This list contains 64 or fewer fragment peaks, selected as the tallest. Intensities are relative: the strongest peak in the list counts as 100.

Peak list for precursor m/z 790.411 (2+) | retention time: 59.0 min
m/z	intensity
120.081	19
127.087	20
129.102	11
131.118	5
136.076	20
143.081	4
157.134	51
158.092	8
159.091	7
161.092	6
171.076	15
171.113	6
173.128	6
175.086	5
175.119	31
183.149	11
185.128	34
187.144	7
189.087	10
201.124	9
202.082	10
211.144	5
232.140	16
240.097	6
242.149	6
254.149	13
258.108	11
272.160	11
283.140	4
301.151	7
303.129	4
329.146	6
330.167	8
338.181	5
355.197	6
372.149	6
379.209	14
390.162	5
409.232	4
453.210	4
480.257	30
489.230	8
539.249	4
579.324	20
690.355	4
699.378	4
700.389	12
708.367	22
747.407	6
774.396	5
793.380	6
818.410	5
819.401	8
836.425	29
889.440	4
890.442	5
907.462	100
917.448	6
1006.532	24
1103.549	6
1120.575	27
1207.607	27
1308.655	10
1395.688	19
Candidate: ALSTSNVAQEVTFGR
Estimated probability: 99%
Modified residues: none
Explained intensity: 79%
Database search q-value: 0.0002
Protein's organism: Salpingoeca rosetta
Order not shown by the fragments: A1-L2
Peak annotations:
907.462 y8
157.134 a2
185.128 b2
175.119 y1
480.257 y4
836.425 y7
1207.607 y11
1120.575 y10
1006.532 y9
708.367 y6
579.324 y5
1395.688 y13
120.081 immonium F
232.140 y2
171.076 internal-ST-H2O
379.209 y3
254.149 b3-H2O
272.160 b3
258.108 internal-QE
1308.655 y12
189.087 internal-ST
202.082 internal-SN
201.124 internal-LS
819.401 y7-NH3
330.167 internal-EVT
158.092 y1-NH3
301.151 internal-SNV
355.197 b4-H2O
161.092 internal-ST-CO
240.097 internal-QE-H2O
171.113 internal-VA
173.128 internal-LS-CO
329.146 internal-AQE
1103.549 y10-NH3
390.162 internal-STSN
818.410 y7-H2O
890.442 y8-NH3
283.140 internal-SNV-H2O
690.355 y6-H2O
303.129 internal-TSN

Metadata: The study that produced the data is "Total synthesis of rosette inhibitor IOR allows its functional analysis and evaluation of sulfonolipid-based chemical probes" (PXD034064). Proteins were cut into peptides with trypsin.